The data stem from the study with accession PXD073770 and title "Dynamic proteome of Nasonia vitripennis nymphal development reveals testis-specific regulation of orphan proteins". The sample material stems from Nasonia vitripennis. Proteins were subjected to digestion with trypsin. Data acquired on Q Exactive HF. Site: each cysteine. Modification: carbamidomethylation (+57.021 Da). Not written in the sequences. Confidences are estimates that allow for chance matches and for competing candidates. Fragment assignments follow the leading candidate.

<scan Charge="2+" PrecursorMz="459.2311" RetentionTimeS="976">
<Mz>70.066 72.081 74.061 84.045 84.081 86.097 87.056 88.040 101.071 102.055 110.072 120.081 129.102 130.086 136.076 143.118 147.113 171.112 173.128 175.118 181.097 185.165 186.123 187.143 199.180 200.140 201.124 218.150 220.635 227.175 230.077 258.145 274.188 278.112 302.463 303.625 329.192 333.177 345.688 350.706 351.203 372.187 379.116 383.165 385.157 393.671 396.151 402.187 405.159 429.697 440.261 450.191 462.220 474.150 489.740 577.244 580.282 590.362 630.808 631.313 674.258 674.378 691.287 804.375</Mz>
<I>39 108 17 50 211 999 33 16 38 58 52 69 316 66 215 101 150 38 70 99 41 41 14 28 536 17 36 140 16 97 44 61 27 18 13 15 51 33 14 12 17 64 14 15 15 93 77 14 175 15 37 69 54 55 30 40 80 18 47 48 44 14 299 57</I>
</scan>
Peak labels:
147.113 y1
218.150 y2
333.177 y3
462.220 y4
577.244 y5
691.287 y6
804.375 y7
227.175 b2
129.102 y1-H2O
130.086 y1-NH3
200.140 y2-H2O
201.124 y2-NH3
674.258 y6-NH3
199.180 a2
230.077 internal ND
474.150 internal NDED
84.045 E-H2O immonium
84.081 K-NH3 immonium
86.097 L/I immonium
87.056 N immonium
88.040 D immonium
102.055 E immonium
What it could be:
* LINDEDAK 99%
Formula: C38H64N10O16
Mass error: -2.8 ppm
Explained intensity: 62%
Species: Nasonia vitripennis
Measured neutral mass: 916.448 Da
Stretches of unproven order: none